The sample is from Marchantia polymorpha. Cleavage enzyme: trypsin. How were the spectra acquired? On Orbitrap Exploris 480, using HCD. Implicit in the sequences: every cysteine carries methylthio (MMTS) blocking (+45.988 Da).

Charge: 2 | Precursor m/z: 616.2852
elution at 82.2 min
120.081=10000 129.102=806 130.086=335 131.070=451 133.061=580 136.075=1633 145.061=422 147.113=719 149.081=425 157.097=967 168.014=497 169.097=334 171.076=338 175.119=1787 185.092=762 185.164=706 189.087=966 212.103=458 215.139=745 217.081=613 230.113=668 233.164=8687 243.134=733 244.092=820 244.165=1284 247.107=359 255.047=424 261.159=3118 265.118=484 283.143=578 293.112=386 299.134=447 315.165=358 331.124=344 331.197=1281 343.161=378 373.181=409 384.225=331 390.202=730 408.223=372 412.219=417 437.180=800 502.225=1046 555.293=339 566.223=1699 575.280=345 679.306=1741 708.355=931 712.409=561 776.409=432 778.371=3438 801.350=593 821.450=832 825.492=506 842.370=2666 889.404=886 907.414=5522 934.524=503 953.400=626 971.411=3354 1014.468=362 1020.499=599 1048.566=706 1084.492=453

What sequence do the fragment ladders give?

In neutral form, the 2+ precursor at m/z 616.2852 has a mass of 1230.556 Da.

Beginning at water plus a proton (19.018), read the y ions from the C-terminus:
y1 175.119: +156.101 = R
y3 437.180: +262.061 = a gap, perhaps C(+45.99) + L/I, or D + M(+15.99), or M + M
y4 566.223: +129.043 = E
y5 679.306: +113.083 = L/I
y6 842.370: +163.064 = Y
y7 971.411: +129.041 = E
y8 1084.492: +113.081 = L/I
Last y -> MH+ (whole peptide): 147.07 = F

b ladder (N-terminus first), start = proton (1.007):
b2 261.159: +260.152 = a gap, perhaps F + L/I
b3 390.202: +129.043 = E

Sequence with mass gaps: FLEYLE(262.061 Da)R. Mass does not tell L from I, so L stands for either.

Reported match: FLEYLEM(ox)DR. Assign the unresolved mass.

M(ox)D weighs 262.062, for the gap of 262.061.
Total: 1230.559 Da calculated, 1230.556 Da from the precursor.

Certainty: very high
Fragment matches:
120.081 imm. F
136.075 imm. Y
175.119 y1
215.139 internal LE-CO
233.164 a2
243.134 internal LE
261.159 b2
265.118 internal EY-CO
293.112 internal EY
373.181 y3-CH4SO
390.202 b3
437.180 y3
502.225 y4-CH4SO
566.223 y4
679.306 y5
778.371 y6-CH4SO
842.370 y6
907.414 y7-CH4SO
953.400 y7-H2O
971.411 y7
1020.499 y8-CH4SO
1084.492 y8